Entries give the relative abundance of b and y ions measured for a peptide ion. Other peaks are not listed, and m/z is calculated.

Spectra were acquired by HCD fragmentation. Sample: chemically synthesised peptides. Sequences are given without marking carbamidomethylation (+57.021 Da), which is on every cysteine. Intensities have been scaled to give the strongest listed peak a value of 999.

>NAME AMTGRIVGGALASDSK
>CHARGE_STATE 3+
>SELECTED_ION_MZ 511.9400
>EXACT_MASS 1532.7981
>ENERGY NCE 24
mass/charge, norm. int., label
147.113, 65, y1
175.090, 186, y3(2+)
203.085, 90, b2
234.145, 56, y2
304.133, 16, b3
310.666, 24, y6(2+)
315.673, 10, b6(2+)
346.185, 12, y7(2+)
374.695, 20, y8(2+)
422.229, 11, b9(2+)
436.204, 45, y4
457.747, 26, b10(2+)
507.241, 156, y5
615.844, 126, y13(2+)
620.325, 77, y6
630.339, 41, b6
650.838, 12, b14(2+)
666.367, 999, y14(2+)
691.362, 24, y7
694.354, 27, b15(2+)
729.408, 33, b7
731.888, 60, y15(2+)
748.384, 27, y8
786.429, 11, b8
805.405, 92, y9
843.451, 28, b9
914.488, 61, b10
1098.609, 10, b12
$$$$

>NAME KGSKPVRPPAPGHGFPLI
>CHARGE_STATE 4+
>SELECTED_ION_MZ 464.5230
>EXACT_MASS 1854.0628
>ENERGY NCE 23
mass/charge, norm. int., label
132.102, 295, y1
245.186, 16, y2
342.239, 19, y3
401.251, 4, b4
437.254, 4, b13(3+)
456.262, 110, b14(3+)
505.284, 999, b15(3+)
509.811, 7, b10(2+)
528.312, 77, y15(3+)
537.635, 191, b16(3+)
575.330, 588, b17(3+)
576.330, 47, y17(3+)
586.849, 4, b12(2+)
655.378, 13, b13(2+)
683.889, 34, b14(2+)
757.423, 316, b15(2+)
$$$$

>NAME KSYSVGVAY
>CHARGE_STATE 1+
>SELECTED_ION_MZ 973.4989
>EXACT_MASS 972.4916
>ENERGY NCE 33
mass/charge, norm. int., label
182.081, 28, y1
216.134, 131, b2
253.118, 194, y2
379.198, 344, b3
409.208, 85, y4
466.230, 394, b4
508.277, 44, y5
565.298, 801, b5
595.309, 37, y6
622.320, 515, b6
721.388, 999, b7
792.425, 537, b8
$$$$

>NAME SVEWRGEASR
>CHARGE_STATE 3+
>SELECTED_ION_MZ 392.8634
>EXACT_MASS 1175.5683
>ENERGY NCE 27
mass/charge, norm. int., label
175.119, 38, y1
187.108, 75, b2
262.151, 12, y2
329.669, 10, b5(2+)
333.188, 29, y3
338.180, 19, y6(2+)
431.220, 318, y7(2+)
462.231, 4, y4
495.741, 999, y8(2+)
519.252, 42, y5
545.275, 73, y9(2+)
915.432, 4, b8
$$$$

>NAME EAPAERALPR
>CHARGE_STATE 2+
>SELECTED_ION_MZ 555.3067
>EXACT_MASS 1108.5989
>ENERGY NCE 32
mass/charge, norm. int., label
175.119, 142, y1
201.087, 63, b2
272.172, 123, y2
298.140, 33, b3
306.701, 208, y5(2+)
369.177, 6, b4
371.222, 15, y6(2+)
385.256, 34, y3
406.741, 10, y7(2+)
419.725, 6, b8(2+)
455.267, 330, y8(2+)
456.293, 82, y4
490.785, 999, y9(2+)
498.219, 5, b5
612.394, 19, y5
654.321, 31, b6
725.358, 25, b7
741.437, 6, y6
812.474, 6, y7
838.442, 101, b8
909.526, 24, y8
935.495, 61, b9
$$$$

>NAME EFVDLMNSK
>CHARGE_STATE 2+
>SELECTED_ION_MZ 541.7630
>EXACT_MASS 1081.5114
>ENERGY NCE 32
mass/charge, norm. int., label
147.113, 304, y1
234.145, 130, y2
277.118, 234, b2
348.188, 290, y3
479.228, 454, y4
592.312, 417, y5
707.339, 999, y6
806.408, 383, y7
$$$$

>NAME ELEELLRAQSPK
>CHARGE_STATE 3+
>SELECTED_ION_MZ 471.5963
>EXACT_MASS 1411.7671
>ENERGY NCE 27
mass/charge, norm. int., label
147.113, 538, y1
243.134, 217, b2
244.166, 229, y2
331.198, 57, y3
343.701, 181, y6(2+)
400.243, 387, y7(2+)
456.785, 497, y8(2+)
521.306, 685, y9(2+)
530.293, 148, y5
585.828, 999, y10(2+)
642.370, 85, y11(2+)
$$$$

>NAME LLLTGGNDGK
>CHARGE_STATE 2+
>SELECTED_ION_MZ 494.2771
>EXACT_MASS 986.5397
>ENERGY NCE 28
mass/charge, norm. int., label
147.113, 89, y1
204.134, 62, y2
227.175, 735, b2
340.259, 105, b3
381.193, 106, y8(2+)
433.204, 20, y4
437.735, 35, y9(2+)
441.307, 49, b4
490.226, 49, y5
547.247, 379, y6
648.295, 642, y7
761.379, 999, y8
874.463, 116, y9
$$$$

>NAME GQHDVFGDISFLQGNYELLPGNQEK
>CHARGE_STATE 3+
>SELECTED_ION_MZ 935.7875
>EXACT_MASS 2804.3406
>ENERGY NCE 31
mass/charge, norm. int., label
147.113, 48, y1
186.087, 15, b2
269.124, 16, b5(2+)
404.214, 26, y3
438.173, 35, b4
485.225, 19, b9(2+)
518.257, 26, y4
528.741, 20, b10(2+)
537.242, 100, b5
575.278, 30, y5
672.331, 999, y6
684.310, 59, b6
785.415, 150, y7
856.358, 75, b8
898.499, 89, y8
954.432, 32, b17(2+)
969.442, 95, b9
1027.542, 95, y9
1056.474, 73, b10
1144.553, 28, b21(2+)
1190.605, 58, y10
1203.543, 80, b11
1304.648, 29, y11
1316.627, 49, b12
1361.670, 91, y12
1444.686, 47, b13
1489.728, 35, y13
$$$$

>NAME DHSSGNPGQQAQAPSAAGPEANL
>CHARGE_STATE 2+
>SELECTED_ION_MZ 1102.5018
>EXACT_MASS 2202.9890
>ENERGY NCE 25
mass/charge, norm. int., label
246.145, 30, y2
253.093, 46, b2
317.182, 28, y3
340.125, 24, b3
427.157, 19, b4
484.179, 28, b5
540.229, 38, b11(2+)
543.277, 296, y5
598.222, 568, b6
600.299, 508, y6
639.777, 9, b13(2+)
671.336, 236, y7
688.303, 24, b14(2+)
695.274, 13, b7
742.373, 91, y8
767.337, 18, b16(2+)
802.856, 31, b17(2+)
829.405, 20, y9
831.367, 53, b18(2+)
879.893, 11, b19(2+)
880.354, 168, b9
926.458, 999, y10
944.414, 97, b20(2+)
979.933, 174, b21(2+)
997.495, 317, y11
1008.413, 177, b10
1036.954, 93, b22(2+)
1079.450, 157, b11
1125.553, 74, y12
1196.591, 69, y13
1207.509, 282, b12
1278.546, 545, b13
1324.649, 27, y14
1375.599, 12, b14
1462.631, 17, b15
1533.668, 24, b16
1604.705, 14, b17
1606.782, 14, y17
$$$$

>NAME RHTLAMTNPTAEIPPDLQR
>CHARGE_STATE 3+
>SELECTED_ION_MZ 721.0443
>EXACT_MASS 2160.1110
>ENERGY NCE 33
mass/charge, norm. int., label
175.119, 156, y1
294.167, 19, b2
363.201, 210, y6(2+)
416.262, 139, y3
463.237, 123, b8(2+)
511.764, 22, b9(2+)
531.289, 66, y4
562.287, 25, b10(2+)
579.336, 35, b5
597.806, 21, b11(2+)
628.341, 96, y5
662.327, 124, b12(2+)
710.377, 90, b6
725.394, 999, y6
811.424, 75, b7
838.478, 101, y7
925.467, 347, b8
967.521, 124, y8
1038.558, 94, y9
1139.605, 26, y10
1323.647, 82, b12
$$$$

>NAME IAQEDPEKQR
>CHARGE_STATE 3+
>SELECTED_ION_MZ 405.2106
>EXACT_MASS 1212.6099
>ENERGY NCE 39
mass/charge, norm. int., label
175.119, 213, y1
185.128, 51, b2
216.140, 4, y3(2+)
280.661, 5, y4(2+)
303.178, 117, y2
329.188, 361, y5(2+)
386.701, 26, y6(2+)
431.272, 342, y3
451.222, 9, y7(2+)
550.770, 4, y9(2+)
560.315, 214, y4
657.368, 999, y5
772.395, 74, y6
901.437, 98, y7
$$$$